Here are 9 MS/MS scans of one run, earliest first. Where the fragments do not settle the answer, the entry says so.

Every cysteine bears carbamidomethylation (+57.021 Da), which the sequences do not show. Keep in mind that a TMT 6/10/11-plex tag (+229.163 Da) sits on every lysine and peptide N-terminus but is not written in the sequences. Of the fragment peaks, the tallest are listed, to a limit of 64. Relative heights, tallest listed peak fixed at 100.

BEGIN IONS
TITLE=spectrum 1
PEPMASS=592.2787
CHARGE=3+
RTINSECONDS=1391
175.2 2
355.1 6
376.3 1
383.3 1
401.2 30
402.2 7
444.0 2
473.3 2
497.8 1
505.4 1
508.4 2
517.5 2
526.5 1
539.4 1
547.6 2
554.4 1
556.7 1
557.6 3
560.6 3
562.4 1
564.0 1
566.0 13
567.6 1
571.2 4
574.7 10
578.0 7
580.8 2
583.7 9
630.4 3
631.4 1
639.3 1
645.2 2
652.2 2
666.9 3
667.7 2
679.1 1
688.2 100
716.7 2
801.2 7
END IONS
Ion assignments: 401.2 is y3+; 571.2 is b3+; 508.4 is b6++; 566.0 is b7++; 630.4 is b8++; 688.2 is b9++; 801.2 is b11++; 402.2 is y3+ iso1
Putative IDs: {"QRGWEEDEDPER": "confident, 99%"}

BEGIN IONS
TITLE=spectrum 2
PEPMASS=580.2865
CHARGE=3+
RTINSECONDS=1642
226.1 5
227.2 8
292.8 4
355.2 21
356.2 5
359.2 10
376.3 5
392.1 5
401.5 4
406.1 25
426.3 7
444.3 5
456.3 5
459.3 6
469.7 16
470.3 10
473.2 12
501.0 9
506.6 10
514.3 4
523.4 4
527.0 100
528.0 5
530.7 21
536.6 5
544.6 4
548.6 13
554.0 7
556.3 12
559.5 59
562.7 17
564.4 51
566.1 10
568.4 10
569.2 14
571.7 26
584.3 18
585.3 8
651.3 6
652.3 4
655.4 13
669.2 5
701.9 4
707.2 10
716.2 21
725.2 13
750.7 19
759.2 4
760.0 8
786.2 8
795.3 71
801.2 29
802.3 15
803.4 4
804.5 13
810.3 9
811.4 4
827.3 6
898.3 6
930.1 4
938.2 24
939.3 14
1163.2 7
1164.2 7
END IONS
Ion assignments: 392.1 is y4+; 801.2 is y8+; 359.2 is b1+; 584.3 is b3+; 810.3 is b5+; 938.2 is b6+; 469.7 is b6++; 725.2 is b11++; 566.1 is b3-H2O+; 795.3 is b13-H2O++; 556.3 is a3+; 585.3 is b3+ iso1; 802.3 is y8+ iso1; 811.4 is b5+ iso1; 939.3 is b6+ iso1
Putative IDs: {"EPQPEQPQPSTSAN": "confident, 99%"}

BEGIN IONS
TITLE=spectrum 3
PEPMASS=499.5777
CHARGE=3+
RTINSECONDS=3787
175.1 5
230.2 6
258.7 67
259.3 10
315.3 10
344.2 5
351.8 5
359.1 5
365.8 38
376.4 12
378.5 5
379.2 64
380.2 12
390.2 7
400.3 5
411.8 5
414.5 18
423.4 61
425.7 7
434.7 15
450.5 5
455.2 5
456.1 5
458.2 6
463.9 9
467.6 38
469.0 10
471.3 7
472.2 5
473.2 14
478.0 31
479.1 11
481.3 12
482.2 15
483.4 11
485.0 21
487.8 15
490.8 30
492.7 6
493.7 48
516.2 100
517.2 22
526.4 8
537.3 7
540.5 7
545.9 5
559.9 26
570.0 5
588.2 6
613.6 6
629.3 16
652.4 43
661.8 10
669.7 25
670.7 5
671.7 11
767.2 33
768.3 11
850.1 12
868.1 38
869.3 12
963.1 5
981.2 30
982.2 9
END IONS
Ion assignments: 175.1 is y1+; 379.2 is y3+; 516.2 is y4+; 258.7 is y4++; 629.3 is y5+; 315.3 is y5++; 365.8 is y6++; 423.4 is y7++; 390.2 is b1+; 537.3 is b2+; 652.4 is b3+; 767.2 is b4+; 868.1 is b5+; 434.7 is b5++; 981.2 is b6+; 559.9 is b7++; 588.2 is b8++; 661.8 is b9++; 425.7 is b5-H2O++; 482.2 is b6-H2O++; 493.7 is precursor-H2O+++; 380.2 is y3+ iso1; 517.2 is y4+ iso1; 768.3 is b4+ iso1; 982.2 is b6+ iso1
Putative IDs: {"CFDDTIHGFR": "confident, 99%"}

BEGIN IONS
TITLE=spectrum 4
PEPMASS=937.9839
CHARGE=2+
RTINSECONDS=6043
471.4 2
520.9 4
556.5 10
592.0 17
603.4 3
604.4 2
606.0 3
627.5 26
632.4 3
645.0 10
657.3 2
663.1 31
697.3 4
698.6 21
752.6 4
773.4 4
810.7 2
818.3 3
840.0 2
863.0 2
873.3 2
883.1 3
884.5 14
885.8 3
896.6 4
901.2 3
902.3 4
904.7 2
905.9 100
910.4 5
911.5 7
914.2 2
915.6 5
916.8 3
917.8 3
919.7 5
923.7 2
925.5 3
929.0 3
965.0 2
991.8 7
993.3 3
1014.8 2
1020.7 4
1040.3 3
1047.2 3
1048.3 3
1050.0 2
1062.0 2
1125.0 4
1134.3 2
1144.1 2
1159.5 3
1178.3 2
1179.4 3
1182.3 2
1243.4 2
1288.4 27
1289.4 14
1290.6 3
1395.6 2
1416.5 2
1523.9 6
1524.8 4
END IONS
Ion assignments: 697.3 is y4+; 910.4 is y7+; 632.4 is b3+; 818.3 is b4+; 929.0 is precursor-H2O++
Putative IDs: {"CIEWM[Oxidation]GGVGYTK": "probable, 90%"}

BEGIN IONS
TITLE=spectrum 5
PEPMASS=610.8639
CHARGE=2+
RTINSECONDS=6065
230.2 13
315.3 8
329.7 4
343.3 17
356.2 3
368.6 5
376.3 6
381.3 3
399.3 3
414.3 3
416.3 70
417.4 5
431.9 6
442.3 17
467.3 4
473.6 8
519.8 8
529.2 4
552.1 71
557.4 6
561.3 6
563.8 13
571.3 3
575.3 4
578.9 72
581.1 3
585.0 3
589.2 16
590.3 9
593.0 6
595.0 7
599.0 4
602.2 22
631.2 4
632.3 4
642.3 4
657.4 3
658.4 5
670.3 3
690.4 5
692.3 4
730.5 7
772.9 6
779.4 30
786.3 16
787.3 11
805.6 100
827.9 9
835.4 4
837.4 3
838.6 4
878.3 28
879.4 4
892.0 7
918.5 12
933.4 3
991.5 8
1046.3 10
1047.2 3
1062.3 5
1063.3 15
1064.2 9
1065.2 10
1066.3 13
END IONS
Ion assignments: 416.3 is y3+; 779.4 is y6+; 878.3 is y7+; 343.3 is b1+; 442.3 is b2+; 589.2 is b3+; 690.4 is b4+; 805.6 is b5+; 918.5 is b6+; 399.3 is y3-NH3+; 571.3 is b3-H2O+; 315.3 is a1+; 414.3 is a2+; 561.3 is a3+; 417.4 is y3+ iso1; 879.4 is y7+ iso1
Putative IDs: {"LVFTDLQR": "confident, 99%"}

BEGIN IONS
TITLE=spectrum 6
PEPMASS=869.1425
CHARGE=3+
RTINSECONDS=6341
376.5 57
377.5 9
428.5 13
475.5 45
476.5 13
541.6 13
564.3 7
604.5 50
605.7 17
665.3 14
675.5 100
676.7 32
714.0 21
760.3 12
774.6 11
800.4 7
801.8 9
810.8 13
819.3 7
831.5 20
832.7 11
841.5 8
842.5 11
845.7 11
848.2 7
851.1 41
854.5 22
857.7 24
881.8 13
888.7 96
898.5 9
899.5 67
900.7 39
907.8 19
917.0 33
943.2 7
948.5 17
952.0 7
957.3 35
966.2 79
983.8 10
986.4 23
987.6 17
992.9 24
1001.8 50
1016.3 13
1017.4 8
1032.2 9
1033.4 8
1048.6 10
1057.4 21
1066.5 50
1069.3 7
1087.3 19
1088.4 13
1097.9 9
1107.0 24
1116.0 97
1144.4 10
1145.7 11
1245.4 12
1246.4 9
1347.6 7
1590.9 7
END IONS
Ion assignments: 376.5 is y1+; 475.5 is y2+; 604.5 is y3+; 675.5 is y4+; 774.6 is y5+; 831.5 is y6+; 888.7 is y7+; 760.3 is y13++; 810.8 is y14++; 428.5 is b2+; 541.6 is b3+; 800.4 is b6+; 899.5 is b7+; 966.2 is b18++; 1001.8 is b19++; 1066.5 is b20++; 1116.0 is b21++; 957.3 is b18-H2O++; 377.5 is y1+ iso1; 476.5 is y2+ iso1; 832.7 is y6+ iso1
Putative IDs: {"VVLGDSVSTGTTDQQGGVAEVK": "confident, 99%"}

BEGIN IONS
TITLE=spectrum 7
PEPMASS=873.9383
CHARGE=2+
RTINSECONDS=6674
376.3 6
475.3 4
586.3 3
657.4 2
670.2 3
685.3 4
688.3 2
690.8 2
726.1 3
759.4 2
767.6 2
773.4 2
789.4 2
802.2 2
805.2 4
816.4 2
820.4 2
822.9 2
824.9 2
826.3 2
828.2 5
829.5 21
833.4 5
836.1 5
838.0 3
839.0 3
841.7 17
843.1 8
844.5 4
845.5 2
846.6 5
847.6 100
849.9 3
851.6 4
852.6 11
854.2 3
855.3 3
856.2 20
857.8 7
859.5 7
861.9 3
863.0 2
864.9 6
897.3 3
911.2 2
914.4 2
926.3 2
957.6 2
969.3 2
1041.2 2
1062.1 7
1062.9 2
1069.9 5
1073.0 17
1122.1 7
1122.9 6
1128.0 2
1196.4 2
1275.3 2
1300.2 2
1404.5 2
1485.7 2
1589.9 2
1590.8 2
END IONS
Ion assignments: 836.1 is y6+; 1275.3 is y10+; 586.3 is b3+; 685.3 is b4+; 911.2 is b6+; 1196.4 is b8+; 864.9 is precursor-H2O++
Putative IDs: {"LENVPEWVCESR": "probable, 90%"}

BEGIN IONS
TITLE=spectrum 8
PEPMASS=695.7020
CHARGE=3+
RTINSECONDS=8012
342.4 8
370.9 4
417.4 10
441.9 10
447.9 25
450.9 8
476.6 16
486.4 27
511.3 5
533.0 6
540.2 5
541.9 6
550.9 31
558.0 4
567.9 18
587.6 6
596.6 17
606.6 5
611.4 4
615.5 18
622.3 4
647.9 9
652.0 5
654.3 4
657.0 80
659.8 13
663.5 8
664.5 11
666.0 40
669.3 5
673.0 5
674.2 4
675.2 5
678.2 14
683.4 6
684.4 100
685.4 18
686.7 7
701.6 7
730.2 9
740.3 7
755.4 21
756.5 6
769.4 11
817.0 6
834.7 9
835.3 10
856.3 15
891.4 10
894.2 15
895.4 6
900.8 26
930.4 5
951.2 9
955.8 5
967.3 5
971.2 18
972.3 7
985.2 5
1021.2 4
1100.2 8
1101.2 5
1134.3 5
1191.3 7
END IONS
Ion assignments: 740.3 is y6+; 447.9 is y8++; 476.6 is y9++; 533.0 is y10++; 678.2 is y12++; 567.9 is b7++; 664.5 is b10-H2O++; 596.6 is b8++ or y11++
Putative IDs: {"QVLCYQLGPGPGPWQR": "possible, 60%", "another sequence or form": "possible, 40%"}

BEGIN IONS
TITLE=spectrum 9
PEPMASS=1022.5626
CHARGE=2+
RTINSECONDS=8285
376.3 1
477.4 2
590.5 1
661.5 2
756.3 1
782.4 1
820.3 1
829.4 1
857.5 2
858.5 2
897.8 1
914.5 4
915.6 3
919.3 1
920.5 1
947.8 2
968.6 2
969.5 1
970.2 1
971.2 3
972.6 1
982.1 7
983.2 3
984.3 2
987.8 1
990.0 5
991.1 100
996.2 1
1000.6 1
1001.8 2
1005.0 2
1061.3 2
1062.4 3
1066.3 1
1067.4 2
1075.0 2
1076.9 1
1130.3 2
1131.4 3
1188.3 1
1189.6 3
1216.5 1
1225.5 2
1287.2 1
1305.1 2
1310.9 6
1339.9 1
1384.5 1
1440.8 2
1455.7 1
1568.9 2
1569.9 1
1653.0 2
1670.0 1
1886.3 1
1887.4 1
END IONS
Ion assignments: 661.5 is y4+; 914.5 is y7+; 1061.3 is y8+; 915.6 is y7+ iso1
Putative IDs: {"VM[Oxidation]ETNYFGPVALTK": "probable, 90%"}

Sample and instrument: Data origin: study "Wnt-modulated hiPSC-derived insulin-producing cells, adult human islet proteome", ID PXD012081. Origin (species): Homo sapiens. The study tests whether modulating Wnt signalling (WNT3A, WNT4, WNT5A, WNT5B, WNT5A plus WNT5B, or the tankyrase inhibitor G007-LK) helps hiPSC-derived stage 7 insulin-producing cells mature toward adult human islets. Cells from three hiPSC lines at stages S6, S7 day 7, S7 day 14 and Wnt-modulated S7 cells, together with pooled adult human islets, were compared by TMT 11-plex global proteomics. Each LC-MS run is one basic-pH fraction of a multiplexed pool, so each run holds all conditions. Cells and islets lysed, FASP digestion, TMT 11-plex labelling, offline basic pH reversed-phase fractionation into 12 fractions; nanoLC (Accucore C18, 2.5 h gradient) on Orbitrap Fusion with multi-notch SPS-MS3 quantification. Experimental condition: run type: fraction series; material: hiPSC-derived pancreatic endocrine cells and adult pancreatic islets (mixed in TMT pool); extract: basic pH reversed-phase peptide fraction. Digestion protease: trypsin. MS instrument: Orbitrap Fusion | fragmentation: CID. Fragment masses are of low resolution, good to about 0.5 m/z.